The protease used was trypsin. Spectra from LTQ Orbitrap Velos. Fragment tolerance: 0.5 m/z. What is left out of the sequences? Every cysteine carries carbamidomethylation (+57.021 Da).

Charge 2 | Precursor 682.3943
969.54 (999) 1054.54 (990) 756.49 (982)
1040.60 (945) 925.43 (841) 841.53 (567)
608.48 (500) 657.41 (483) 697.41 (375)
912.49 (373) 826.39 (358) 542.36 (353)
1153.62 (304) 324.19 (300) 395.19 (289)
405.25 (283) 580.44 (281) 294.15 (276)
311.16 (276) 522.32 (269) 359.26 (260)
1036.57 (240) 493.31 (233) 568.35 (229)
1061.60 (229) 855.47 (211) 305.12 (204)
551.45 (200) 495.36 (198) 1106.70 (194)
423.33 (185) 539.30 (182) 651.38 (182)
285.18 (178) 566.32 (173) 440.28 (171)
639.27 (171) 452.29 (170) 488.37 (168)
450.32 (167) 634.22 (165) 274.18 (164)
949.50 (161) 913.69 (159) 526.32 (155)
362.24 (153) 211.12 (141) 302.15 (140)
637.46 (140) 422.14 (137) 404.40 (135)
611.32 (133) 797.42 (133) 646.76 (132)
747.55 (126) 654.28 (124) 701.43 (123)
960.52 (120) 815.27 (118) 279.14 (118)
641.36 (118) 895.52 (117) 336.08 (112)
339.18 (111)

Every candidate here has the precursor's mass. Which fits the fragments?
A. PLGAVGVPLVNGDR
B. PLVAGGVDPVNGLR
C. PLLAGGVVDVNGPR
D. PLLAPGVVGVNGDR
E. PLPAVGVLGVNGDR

C
Series b and y, matched ions: 5 for A, 5 for B, 14 for C, 9 for D and 5 for E.

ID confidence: high
Fragment matches:
- 542.36: y5
- 657.41: y6
- 756.49: y7
- 855.47: y8
- 912.49: y9
- 969.54: y10
- 1040.60: y11
- 1153.62: y12
- 211.12: b2
- 324.19: b3
- 395.19: b4
- 452.29: b5
- 608.48: b7
- 311.16: y3-H2O
- 895.52: y9-NH3
- 580.44: a7
- 913.69: y9 isotope